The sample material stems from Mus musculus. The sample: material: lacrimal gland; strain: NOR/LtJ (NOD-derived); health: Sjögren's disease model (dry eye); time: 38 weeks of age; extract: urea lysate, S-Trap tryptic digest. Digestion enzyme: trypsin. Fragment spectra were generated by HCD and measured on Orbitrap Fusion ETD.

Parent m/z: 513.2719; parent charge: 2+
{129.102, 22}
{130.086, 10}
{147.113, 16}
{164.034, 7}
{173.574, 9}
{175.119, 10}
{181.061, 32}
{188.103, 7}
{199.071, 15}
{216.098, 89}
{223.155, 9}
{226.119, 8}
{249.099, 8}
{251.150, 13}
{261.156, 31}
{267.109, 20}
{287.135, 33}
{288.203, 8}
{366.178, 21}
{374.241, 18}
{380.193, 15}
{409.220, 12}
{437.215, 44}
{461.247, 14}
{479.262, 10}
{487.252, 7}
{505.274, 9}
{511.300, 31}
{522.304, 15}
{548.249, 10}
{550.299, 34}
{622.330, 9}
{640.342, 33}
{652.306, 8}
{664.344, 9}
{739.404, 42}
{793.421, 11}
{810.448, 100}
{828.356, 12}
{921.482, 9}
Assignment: SQAVEHINK
Chance of being right: 0.99
Formula: C43H72N14O15; Mass error: -0.9 ppm; Cleavages seen: 7 of 8; Observed mass: 1024.529 Da; Cleavage: one end was not made by the enzyme; Residues the ladder does not order: S1-Q2
Explained peaks: 147.113 y1 | 261.156 y2 | 374.241 y3 | 511.300 y4 | 640.342 y5 | 739.404 y6 | 810.448 y7 | 216.098 b2 | 287.135 b3 | 652.306 b6 | 129.102 y1-H2O | 130.086 y1-NH3 | 622.330 y5-H2O | 793.421 y7-NH3 | 921.482 y8-NH3 | 461.247 y8-NH3 2+ | 199.071 b2-NH3 | 188.103 a2 | 223.155 internal HI-CO | 249.099 internal EH-H2O | 251.150 internal HI | 267.109 internal EH | 366.178 internal VEH | 380.193 internal EHI | 437.215 internal AVEH | 479.262 internal VEHI